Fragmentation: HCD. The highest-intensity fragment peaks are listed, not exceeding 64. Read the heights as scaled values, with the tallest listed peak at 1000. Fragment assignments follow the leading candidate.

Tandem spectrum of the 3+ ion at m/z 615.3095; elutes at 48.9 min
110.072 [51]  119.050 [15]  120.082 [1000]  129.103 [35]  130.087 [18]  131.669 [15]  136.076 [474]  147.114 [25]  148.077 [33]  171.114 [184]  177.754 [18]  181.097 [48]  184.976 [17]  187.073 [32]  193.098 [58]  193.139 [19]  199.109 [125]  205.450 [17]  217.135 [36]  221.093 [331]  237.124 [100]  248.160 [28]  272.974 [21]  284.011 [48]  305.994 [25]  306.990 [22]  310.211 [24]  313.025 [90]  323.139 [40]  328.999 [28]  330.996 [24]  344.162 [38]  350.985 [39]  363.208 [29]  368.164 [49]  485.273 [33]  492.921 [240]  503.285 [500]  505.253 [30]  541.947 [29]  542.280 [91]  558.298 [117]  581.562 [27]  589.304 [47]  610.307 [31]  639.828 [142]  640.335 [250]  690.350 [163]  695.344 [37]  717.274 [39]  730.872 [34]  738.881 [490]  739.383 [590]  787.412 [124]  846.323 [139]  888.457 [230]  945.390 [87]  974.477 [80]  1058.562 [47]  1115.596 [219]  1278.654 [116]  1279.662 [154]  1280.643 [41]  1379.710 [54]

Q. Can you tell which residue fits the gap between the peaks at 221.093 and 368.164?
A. Subtraction gives 147.071, which matches the residue mass of phenylalanine (F) (147.068).

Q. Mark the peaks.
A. {"147.11": "y1", "248.16": "y2", "503.29": "y5", "640.34": "y6", "787.41": "y7", "888.46": "y8", "1058.56": "y10", "1115.60": "y11", "558.30": "y11²⁺", "1278.65": "y12", "639.83": "y12²⁺", "1379.71": "y13", "690.35": "y13²⁺", "738.88": "y14²⁺", "492.92": "y14³⁺", "541.95": "y15³⁺", "221.09": "b2", "368.16": "b3", "129.10": "y1-H2O", "130.09": "y1-NH3", "485.27": "y5-H2O", "193.10": "a2", "171.11": "GI internal", "181.10": "PT-H2O internal", "199.11": "PT internal", "589.30": "PTYGGI internal", "110.07": "imm(H)", "120.08": "imm(F)", "136.08": "imm(Y)", "739.38": "y14²⁺ iso1", "1279.66": "y12 iso1"}

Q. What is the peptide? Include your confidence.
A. YGFPTYGGITFHPGTTK (prob. 0.99)